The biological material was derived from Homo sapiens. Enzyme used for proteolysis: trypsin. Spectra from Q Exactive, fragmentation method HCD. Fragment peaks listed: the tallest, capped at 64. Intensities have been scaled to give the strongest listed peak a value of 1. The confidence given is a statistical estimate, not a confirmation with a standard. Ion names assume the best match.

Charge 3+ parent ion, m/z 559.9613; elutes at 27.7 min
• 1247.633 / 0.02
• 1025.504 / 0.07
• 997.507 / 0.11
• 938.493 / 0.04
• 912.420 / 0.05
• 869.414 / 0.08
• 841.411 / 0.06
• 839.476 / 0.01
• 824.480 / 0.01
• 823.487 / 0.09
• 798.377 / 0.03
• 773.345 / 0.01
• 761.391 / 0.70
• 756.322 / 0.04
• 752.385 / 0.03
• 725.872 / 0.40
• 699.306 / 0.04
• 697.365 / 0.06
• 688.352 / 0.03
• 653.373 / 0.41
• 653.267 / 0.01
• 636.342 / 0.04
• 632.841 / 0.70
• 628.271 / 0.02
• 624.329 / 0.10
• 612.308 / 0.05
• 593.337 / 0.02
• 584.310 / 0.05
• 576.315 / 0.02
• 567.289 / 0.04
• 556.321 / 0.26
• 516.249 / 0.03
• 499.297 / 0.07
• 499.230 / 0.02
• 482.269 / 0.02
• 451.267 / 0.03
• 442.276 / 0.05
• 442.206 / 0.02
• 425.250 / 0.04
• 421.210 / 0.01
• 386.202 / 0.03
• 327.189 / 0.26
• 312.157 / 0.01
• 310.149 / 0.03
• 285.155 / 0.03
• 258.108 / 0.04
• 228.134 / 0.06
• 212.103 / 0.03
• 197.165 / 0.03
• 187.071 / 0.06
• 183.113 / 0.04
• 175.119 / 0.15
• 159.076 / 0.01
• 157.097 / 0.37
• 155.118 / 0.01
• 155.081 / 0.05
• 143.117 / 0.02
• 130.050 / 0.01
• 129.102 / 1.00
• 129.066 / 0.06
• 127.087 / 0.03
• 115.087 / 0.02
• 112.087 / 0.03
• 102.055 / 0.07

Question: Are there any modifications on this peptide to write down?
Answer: No, there is none to report.

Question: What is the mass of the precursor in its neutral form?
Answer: 1676.862 Da. Working: subtract the proton mass 1.00728 from the m/z, then multiply by 3.

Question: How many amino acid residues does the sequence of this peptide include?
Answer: A total of 19 residues.

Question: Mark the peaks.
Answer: 102.055 is immonium E, 112.087 is immonium R-NH3, 129.066 is b2, 175.119 is y1, 228.134 is b3, 285.155 is b4, 327.189 is y6(2+), 624.329 is y14-NH3(2+), 632.841 is y14(2+), 636.342 is y6-NH3, 688.352 is y15-H2O(2+), 697.365 is y15(2+), 699.306 is b10, 725.872 is y16(2+), 752.385 is b18(2+), 756.322 is b11, 912.420 is b12, 1025.504 is b13, 1247.633 is y14-NH3

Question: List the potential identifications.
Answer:
#1 AGVGEGGGGGGRLGHGRAR (99%)

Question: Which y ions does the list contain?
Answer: y1, y6, y14, y15 and y16.

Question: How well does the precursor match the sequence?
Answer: A theoretical m/z of 559.9595 puts the error at +3.2 ppm.

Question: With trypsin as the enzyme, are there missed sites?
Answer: 2: after R12 and R17.